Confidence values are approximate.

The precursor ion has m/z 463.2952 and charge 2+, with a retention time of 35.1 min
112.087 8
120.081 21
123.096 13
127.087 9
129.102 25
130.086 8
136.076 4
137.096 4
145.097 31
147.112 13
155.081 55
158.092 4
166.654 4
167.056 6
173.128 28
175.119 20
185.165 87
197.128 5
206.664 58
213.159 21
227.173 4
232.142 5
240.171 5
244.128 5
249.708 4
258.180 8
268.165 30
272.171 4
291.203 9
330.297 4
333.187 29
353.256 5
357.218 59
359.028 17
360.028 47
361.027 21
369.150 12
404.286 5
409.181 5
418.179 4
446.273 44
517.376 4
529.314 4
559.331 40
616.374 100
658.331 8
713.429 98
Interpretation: VLPGLLTGR
Conf.: secure, 99%
Competing matches: -
Mods: none | Formula: C42H76N12O11 | Monoisotopic mass: 924.5757 Da | Error: +0.2 ppm | Explained intensity: 57% | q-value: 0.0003 | Protein: Hydroxymethylglutaryl-CoA synthase (PF0972, Q51798) | Neutral mass: 924.576 Da
Assigned peaks:
R-NH3 immonium	112.087
internal PG-CO	127.087
internal PG	155.081
y1-NH3	158.092
y1	175.119
a2	185.165
b2	213.159
y2	232.142
internal LPG	268.165
y3	333.187
y7++	357.218
y4	446.273
y6	616.374
y7	713.429

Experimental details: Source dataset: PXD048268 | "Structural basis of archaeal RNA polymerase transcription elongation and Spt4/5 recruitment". Sample species: Pyrococcus furiosus. Sample conditions: strain: HisOnly; material: His-tag affinity eluate from cell lysate; genotype: plasmid expressing 6xHis-tag only; treatment: pulldown bait: His-tag only (control); time: 12 hours growth; medium: half-strength SME with yeast extract, peptone, pyruvate; setting: 95 °C, anaerobic. Protease used: trypsin. Acquisition instrument: Q Exactive HF.